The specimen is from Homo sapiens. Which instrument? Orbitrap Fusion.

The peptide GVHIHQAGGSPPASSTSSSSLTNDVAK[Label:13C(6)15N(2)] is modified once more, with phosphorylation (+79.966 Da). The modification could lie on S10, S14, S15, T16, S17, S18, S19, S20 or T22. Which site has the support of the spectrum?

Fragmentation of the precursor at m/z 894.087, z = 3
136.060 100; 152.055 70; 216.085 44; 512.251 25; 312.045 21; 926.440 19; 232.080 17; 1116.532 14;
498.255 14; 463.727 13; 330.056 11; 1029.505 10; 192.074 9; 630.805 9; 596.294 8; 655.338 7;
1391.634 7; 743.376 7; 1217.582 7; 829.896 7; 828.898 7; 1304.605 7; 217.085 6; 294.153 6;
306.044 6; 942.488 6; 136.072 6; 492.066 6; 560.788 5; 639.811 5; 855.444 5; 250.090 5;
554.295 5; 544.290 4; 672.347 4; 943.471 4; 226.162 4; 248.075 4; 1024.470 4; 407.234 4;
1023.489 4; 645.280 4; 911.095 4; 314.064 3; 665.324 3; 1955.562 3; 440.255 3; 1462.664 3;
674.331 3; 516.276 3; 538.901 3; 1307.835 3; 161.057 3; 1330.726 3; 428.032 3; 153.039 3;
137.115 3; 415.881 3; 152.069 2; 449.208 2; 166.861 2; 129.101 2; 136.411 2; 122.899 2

When tested against b13 2+ at 645.280, y17 2+ at 828.898 and y14 at 1391.634, the placement at S10 holds and the placement at S14 does not. A fit to y17 2+ at 828.898, y13 at 1304.605 and y14 at 1391.634 is obtained with S10 and not with S15. The ions y17 2+ at 828.898, y12 at 1217.582 and y14 at 1391.634 fit S10 and not T16. Localized to S10: GVHIHQAGGS[Phospho]PPASSTSSSSLTNDVAK[Label:13C(6)15N(2)].

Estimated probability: 0.99
Interpreted peaks:
ion	m/z
y2 +AK[Label:13C(6)15N(2)]	226.16
y4 +DV	440.26
y5 +N	554.30
y6 +T	655.34
y8 +SL	855.44
y9 +S	942.49
y10 +S	1029.51
y11 +S	1116.53
y12 +T	1217.58
y13 +S	1304.61
y14 +S	1391.63
y15 +A	1462.66
y17 2+ +PP	828.90
b3 +GVH	294.15
b4 +I	407.23
b5 +H	544.29
b6 +Q	672.35
b7 +A	743.38
b13 2+	645.28
y1-H2O	137.12
b10-H3PO4	926.44
b10-H3PO4 2+	463.73
b11-H3PO4	1023.49
b11-H3PO4 2+	512.25
b12-H3PO4 2+	560.79
b13-H3PO4 2+	596.29
b14-H3PO4 2+	639.81
a2	129.10